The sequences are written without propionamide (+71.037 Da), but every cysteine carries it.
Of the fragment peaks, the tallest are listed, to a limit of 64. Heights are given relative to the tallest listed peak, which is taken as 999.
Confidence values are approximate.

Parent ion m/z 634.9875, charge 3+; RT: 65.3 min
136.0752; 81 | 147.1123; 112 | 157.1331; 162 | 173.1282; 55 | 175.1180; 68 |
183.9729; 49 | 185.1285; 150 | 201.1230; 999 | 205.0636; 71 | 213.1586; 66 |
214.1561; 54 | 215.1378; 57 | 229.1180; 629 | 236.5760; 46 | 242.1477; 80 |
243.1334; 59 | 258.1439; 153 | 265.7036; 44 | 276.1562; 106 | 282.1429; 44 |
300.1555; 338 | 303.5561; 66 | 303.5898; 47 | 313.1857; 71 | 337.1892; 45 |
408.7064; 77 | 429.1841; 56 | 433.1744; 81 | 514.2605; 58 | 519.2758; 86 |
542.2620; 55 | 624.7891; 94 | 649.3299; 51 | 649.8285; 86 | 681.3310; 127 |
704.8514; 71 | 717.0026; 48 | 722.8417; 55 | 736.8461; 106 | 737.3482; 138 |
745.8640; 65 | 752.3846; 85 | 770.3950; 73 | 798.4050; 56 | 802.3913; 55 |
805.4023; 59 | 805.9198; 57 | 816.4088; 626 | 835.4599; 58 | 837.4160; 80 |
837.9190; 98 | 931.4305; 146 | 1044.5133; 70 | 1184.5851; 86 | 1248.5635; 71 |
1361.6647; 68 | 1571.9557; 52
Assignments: 147.1123 is y1, 157.1331 is internal-LA-28, 185.1285 is internal-LA, 201.1230 is a2, 205.0636 is internal-GM(+15.99), 214.1561 is internal-IQ-28, 229.1180 is b2, 242.1477 is internal-IQ, 258.1439 is y2-18, 276.1562 is y2, 282.1429 is b3-18, 300.1555 is b3, 313.1857 is internal-AIQ, 408.7064 is y7^2+, 433.1744 is internal-GM(+15.99)LD, 519.2758 is y4, 624.7891 is y11^2+, 649.3299 is y12-64^2+, 649.8285 is y12-64^2+ isotope, 681.3310 is y12^2+, 736.8461 is y13-17^2+, 737.3482 is y13-17^2+ isotope, 798.4050 is y7-18, 805.4023 is b15-17^2+, 816.4088 is y7, 837.4160 is y15^2+, 837.9190 is y15^2+ isotope, 931.4305 is y8, 1044.5133 is y9, 1248.5635 is y11, 1361.6647 is y12
Plausible peptides:
1) DLAIQLGM(+15.99)LDPAEKDEK as its M+1 isotope: uncertain
2) DLAIQ(+0.98)LGM(+15.99)LDPAEKDEK: outside chance
Precursor neutral mass: 1901.941 Da (M+1 peak)

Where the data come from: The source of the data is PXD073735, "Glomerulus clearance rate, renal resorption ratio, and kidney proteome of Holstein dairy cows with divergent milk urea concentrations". The origin of the sample is Bos taurus. Digestion enzyme: trypsin. Mass spectrometer used: Q Exactive HF.